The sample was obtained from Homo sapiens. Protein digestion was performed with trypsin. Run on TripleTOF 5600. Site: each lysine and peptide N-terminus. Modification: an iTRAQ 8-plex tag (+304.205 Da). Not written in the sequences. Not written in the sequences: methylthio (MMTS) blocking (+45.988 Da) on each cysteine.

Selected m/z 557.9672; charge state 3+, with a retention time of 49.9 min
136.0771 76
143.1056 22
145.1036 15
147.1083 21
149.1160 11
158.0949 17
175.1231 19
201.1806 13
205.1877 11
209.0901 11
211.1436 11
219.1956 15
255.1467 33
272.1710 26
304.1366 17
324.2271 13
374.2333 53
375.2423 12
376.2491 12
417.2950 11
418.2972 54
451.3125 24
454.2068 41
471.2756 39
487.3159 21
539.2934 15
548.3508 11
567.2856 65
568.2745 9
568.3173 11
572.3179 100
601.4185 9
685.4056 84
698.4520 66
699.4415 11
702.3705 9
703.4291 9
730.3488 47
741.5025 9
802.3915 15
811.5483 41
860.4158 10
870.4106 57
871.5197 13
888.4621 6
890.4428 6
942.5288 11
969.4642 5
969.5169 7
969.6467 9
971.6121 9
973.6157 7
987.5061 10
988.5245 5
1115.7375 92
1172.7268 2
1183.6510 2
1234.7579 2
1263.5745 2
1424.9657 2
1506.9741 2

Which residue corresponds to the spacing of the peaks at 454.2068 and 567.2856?
Observed 113.0788, residue mass 113.0841, matched to leucine or isoleucine (L/I).

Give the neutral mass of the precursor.
Neutral mass: 1670.880 Da; formula: (m/z − 1.00728) × 3.

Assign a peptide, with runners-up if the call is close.
CLYASVLTAQPR
Match confidence: 99%

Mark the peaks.
572.3179 -> y5, 685.4056 -> y6, 136.0771 -> Imm-Y, 567.2856 -> b2, 870.4106 -> b5-H2O, 730.3488 -> b3, 454.2068 -> b1, 471.2756 -> y4, 255.1467 -> y2-NH3, 272.1710 -> y2, 158.0949 -> y1-NH3, 539.2934 -> a2, 942.5288 -> y9, 987.5061 -> b6, 702.3705 -> a3